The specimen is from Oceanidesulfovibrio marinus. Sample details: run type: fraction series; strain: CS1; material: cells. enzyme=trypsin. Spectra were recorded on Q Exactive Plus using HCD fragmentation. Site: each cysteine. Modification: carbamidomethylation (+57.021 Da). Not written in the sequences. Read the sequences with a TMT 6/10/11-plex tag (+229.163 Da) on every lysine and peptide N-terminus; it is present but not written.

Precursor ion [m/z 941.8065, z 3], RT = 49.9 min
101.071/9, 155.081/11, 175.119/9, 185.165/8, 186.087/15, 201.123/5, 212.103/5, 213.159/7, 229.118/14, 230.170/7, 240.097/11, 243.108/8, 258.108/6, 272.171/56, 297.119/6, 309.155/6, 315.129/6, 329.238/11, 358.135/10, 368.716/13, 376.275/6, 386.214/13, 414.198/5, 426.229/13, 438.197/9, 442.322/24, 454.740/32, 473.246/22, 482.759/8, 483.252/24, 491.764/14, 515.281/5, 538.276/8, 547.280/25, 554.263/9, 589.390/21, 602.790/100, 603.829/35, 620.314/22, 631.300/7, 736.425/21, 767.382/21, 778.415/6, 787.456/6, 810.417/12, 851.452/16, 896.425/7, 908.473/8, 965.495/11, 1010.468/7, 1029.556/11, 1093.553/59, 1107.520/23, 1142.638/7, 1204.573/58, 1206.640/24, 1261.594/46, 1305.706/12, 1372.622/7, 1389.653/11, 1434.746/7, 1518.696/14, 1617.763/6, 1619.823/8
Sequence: VIFM[Oxidation]DGGQIVEQGPPNEFFSNPR
Reliability: very high, 99%
Runners-up: nothing close
Precursor error: +2.7 ppm
Explained intensity: 80%
Bond coverage: 22 of 22
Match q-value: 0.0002
Organism: Oceanidesulfovibrio marinus
Measured neutral mass: 2822.398 Da
Order taken from the database: none
Peaks accounted for: 101.071 is imm. Q; 155.081 is int GP; 175.119 is y1; 185.165 is int IV-CO; 186.087 is int GQ; 201.123 is int VE-CO; 212.103 is int PN; 213.159 is int IV; 229.118 is int VE; 230.170 is tag ion; 240.097 is int EQ-H2O; 243.108 is int GGQ; 258.108 is int EQ; 272.171 is y2; 297.119 is int EQG-H2O; 309.155 is int PPN; 315.129 is int EQG; 329.238 is b1; 358.135 is int DGGQ; 386.214 is y3; 414.198 is int VEQG; 438.197 is int PPNE; 442.322 is b2; 473.246 is y4; 554.263 is y9++; 589.390 is b3; 602.790 is y10++; 620.314 is y5; 631.300 is y11++; 736.425 is b4; 767.382 is y6; 787.456 is b5-CH4SO; 851.452 is b5; 896.425 is y7; 908.473 is b6; 965.495 is b7; 1010.468 is y8; 1029.556 is b8-CH4SO; 1093.553 is b8; 1107.520 is y9; 1142.638 is b9-CH4SO; 1204.573 is y10; 1206.640 is b9; 1261.594 is y11; 1305.706 is b10; 1372.622 is y12-NH3; 1389.653 is y12; 1434.746 is b11; 1518.696 is y13; 1617.763 is y14; 1619.823 is b13